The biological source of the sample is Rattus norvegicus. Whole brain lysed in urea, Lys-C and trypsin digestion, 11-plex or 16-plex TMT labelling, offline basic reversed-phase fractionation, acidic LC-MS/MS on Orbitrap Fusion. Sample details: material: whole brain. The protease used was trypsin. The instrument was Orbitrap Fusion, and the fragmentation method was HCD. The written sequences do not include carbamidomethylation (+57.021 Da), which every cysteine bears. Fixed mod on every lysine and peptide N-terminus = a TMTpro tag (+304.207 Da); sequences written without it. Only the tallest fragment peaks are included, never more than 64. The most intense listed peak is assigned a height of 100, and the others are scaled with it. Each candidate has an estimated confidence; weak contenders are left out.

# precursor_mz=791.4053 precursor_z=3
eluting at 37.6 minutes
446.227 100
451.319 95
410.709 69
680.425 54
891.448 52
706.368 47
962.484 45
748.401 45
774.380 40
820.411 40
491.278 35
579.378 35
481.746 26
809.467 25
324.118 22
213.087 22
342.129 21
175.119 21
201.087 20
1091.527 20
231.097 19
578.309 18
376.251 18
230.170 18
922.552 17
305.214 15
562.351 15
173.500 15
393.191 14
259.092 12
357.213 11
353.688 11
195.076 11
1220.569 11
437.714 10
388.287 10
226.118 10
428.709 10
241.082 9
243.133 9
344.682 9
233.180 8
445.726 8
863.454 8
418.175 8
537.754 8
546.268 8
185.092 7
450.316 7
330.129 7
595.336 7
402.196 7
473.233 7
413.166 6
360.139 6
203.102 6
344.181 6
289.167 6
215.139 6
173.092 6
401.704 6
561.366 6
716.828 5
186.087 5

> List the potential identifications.
ADSQNAAEETELETQK
Reliability: 0.99

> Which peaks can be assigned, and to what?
{"173.092": "internal AE-CO", "186.087": "internal NA", "201.087": "internal AE", "203.102": "internal ET-CO", "213.087": "internal ET-H2O", "215.139": "internal EL-CO", "231.097": "internal ET", "241.082": "internal EE-H2O", "243.133": "internal EL", "259.092": "internal EE", "305.214": "intact tag", "330.129": "internal AEE", "342.129": "internal EET-H2O", "344.181": "internal TEL", "360.139": "internal EET", "376.251": "b1", "451.319": "y1", "491.278": "b2", "561.366": "y2-H2O", "562.351": "y2-NH3", "578.309": "b3", "579.378": "y2", "680.425": "y3", "706.368": "b4", "809.467": "y4", "820.411": "b5", "863.454": "a6", "891.448": "b6", "922.552": "y5", "962.484": "b7", "1091.527": "b8", "1220.569": "b9"}